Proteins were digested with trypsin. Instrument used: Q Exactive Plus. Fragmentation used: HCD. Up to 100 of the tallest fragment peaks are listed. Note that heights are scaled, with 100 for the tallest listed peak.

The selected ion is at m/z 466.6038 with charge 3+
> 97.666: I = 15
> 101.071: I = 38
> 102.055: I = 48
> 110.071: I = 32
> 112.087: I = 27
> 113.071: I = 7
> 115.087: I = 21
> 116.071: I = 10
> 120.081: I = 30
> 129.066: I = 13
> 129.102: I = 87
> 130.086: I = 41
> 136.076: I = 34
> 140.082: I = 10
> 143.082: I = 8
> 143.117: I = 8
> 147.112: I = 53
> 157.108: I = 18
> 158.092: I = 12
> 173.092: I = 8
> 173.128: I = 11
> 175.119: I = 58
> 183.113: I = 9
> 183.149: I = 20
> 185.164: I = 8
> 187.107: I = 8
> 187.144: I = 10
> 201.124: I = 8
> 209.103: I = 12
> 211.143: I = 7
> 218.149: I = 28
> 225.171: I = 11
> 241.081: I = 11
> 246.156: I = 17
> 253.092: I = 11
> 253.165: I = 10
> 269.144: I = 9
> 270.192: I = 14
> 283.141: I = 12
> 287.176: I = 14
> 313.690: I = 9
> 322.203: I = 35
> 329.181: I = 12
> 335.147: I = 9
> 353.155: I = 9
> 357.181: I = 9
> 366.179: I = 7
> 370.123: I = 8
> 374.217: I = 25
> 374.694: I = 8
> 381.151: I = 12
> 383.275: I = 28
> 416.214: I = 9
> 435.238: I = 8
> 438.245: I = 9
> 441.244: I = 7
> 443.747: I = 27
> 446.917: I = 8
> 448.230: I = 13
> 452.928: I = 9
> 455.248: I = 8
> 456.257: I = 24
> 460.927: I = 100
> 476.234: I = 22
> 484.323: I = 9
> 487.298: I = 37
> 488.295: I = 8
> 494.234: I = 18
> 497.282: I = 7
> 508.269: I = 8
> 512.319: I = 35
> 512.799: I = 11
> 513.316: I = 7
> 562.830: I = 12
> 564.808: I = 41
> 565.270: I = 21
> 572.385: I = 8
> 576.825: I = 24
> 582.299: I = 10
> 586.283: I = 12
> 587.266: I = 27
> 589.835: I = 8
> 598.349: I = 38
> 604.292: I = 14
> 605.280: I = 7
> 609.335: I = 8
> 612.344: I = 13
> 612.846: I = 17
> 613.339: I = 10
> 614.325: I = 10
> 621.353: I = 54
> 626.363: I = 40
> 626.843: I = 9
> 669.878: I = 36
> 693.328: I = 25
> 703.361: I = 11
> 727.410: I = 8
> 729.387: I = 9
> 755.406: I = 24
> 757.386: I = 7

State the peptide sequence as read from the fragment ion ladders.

Precursor m/z 466.6038, charge 3+, neutral mass 1396.790 Da.

Start at 19.018 (water plus a proton) and follow the y series from the C-terminus:
y1 175.119: +156.101 = R
y2 246.156: +71.037 = A
y3 374.217: +128.061 = Q
y4 487.298: +113.081 = L/I
Interval from the last y ion to the full peptide (MH+): 910.50 = an unread stretch

The b series goes from the N-terminus, and its starting value is a proton (1.007):
b2 270.192: +269.185 = a gap that fits L/I + R (order open)
b3 383.275: +113.083 = L/I
b4 512.319: +129.044 = E
b5 626.363: +114.044 = N
b6 755.406: +129.043 = E

b 755.406 plus y 487.298 differs from the neutral mass plus two protons by 156.10 = R

Sequence with mass gaps: [gap 269.185]LENERLQAR. L stands for leucine or isoleucine, which have the same mass.

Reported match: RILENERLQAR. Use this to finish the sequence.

269.185 Da is RI, whose residues add up to 269.185.
Peptide mass: 1396.790 Da (calculated).

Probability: 99%
Identified fragments: Q immonium = 101.07 | E immonium = 102.06 | R-NH3 immonium = 112.09 | y1-H2O = 157.11 | y1-NH3 = 158.09 | y1 = 175.12 | y2 = 246.16 | b2-NH3 = 253.17 | b2 = 270.19 | b5++ = 313.69 | y5++ = 322.20 | y3 = 374.22 | b3 = 383.28 | y7-NH3++ = 435.24 | y7++ = 443.75 | b7++ = 456.26 | precursor-NH3+++ = 460.93 | a4 = 484.32 | y4 = 487.30 | y8++ = 508.27 | b4 = 512.32 | b8++ = 512.80 | y9++ = 564.81 | b9++ = 576.83 | b5-NH3 = 609.34 | b10++ = 612.34 | y10-NH3++ = 612.85 | y10++ = 621.35 | b5 = 626.36 | a6 = 727.41 | b6 = 755.41